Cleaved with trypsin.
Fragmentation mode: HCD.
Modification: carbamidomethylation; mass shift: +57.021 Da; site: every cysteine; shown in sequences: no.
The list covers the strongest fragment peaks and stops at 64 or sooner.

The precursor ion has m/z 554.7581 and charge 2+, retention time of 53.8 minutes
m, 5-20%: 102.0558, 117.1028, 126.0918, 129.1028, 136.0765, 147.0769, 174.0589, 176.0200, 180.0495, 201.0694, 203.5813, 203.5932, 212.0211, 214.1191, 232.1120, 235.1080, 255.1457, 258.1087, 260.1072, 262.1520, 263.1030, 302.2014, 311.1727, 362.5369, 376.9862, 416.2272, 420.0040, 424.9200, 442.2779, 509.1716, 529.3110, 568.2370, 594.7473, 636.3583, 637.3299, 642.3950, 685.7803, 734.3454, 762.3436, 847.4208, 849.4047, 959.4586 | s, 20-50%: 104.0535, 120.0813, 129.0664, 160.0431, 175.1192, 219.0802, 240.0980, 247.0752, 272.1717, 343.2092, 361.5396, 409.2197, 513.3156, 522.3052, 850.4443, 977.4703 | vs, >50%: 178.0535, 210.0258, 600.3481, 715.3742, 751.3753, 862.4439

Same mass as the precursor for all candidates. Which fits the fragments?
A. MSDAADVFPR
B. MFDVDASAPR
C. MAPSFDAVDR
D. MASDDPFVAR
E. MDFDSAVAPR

E. The counts of b and y ions that match are 4 for A, 5 for B, 2 for C, 2 for D and 11 for E.

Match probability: 0.99
Assignments: 175.1192 y1 +R, 272.1717 y2 +P, 343.2092 y3 +A, 442.2779 y4 +V, 513.3156 y5 +A, 600.3481 y6 +S, 715.3742 y7 +D, 862.4439 y8 +F, 977.4703 y9 +D, 247.0752 b2 +MD, 509.1716 b4 +FD, 255.1457 y2-NH3, 959.4586 y9-H2O, 219.0802 a2, 104.0535 Imm-M, 120.0813 Imm-F